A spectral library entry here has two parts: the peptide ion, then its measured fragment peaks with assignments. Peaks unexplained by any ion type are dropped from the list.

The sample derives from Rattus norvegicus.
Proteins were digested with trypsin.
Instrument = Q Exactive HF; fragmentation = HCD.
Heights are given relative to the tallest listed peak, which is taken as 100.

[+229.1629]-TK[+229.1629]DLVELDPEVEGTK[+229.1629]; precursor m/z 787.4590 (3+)
102.055	6	E immonium
227.103	10	internal PE
230.171	21	intact tag
326.171	5	internal LDP
376.276	26	y1
402.256	22	b3^2
458.798	5	b4^2
477.326	6	y2
494.778	13	y7^2
508.334	11	b5^2
534.347	25	y3
572.855	25	b6^2
629.398	13	b7^2
645.376	5	y4-H2O
663.390	24	y4
686.910	100	b8^2
735.437	6	b9^2
762.464	15	y5
781.458	7	precursor-H2O^3
781.781	7	precursor-NH3^3
799.958	15	b10^2
849.498	6	b11^2
914.014	4	b12^2
988.553	47	y7
1103.587	9	y8
1216.667	4	y9
1372.813	13	b8
Assignment confidence: almost certain

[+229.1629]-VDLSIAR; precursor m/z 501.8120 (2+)
112.087	11	R-NH3 immonium
157.108	3	y1-H2O
158.093	20	y1-NH3
175.119	100	y1
185.129	4	internal IA
229.130	27	y2-NH3
230.171	48	intact tag
246.157	7	y2
301.245	13	a1
329.240	14	b1
444.264	57	b2
446.276	8	y4
492.807	10	precursor-H2O^2
539.338	3	b3-H2O
557.350	14	b3
559.357	64	y5
626.373	16	b4-H2O
644.383	65	b4
674.386	24	y6
729.477	6	a5
757.468	35	b5
828.499	29	b6
Assignment confidence: highly likely
Other candidates: [+229.1629]-VDLSLAR (less likely)